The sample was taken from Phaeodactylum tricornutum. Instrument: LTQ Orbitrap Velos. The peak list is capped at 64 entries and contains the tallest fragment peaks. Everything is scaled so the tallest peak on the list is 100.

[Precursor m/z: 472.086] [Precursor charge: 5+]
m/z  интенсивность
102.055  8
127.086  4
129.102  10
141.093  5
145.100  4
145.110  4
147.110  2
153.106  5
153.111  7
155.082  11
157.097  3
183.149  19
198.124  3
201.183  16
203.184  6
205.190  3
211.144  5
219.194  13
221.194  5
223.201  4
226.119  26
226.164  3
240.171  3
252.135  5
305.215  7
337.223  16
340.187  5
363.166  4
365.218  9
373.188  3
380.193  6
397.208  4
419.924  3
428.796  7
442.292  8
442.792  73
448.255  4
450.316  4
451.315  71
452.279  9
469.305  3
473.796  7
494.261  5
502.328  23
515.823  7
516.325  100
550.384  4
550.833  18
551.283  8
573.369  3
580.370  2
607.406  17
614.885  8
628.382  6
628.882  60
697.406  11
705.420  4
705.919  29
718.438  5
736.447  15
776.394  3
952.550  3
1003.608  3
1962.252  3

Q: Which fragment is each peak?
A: 451.315 y1; 226.164 y1²⁺; 550.384 y2; 607.406 y3; 736.447 y4; 473.796 y6²⁺; 1003.608 y7; 550.833 y8²⁺; 452.279 b1; 442.792 b2²⁺; 516.325 b3²⁺; 628.882 b5²⁺; 705.919 b7²⁺; 718.438 y4-H2O; 697.406 b7-NH3²⁺; 127.086 int(PG-CO); 129.102 int(GV-CO); 155.082 int(PG); 157.097 int(GV); 183.149 int(PI-CO); 198.124 int(PQ-CO); 211.144 int(PI); 226.119 int(PQ); 252.135 int(PGP); 340.187 int(PIE); 365.218 int(PGPI); 373.188 int(FPQ); 380.193 int(PQPG); 397.208 int(GPIE); 494.261 int(PGPIE); 551.283 int(PGPIEG); 580.370 int(K(itraq8)F); 102.055 Imm-E; 305.215 intact tag

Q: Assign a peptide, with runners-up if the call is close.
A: (itraq8)-FK(itraq8)FPQPGPIEGVK(itraq8)
Certainty: 99%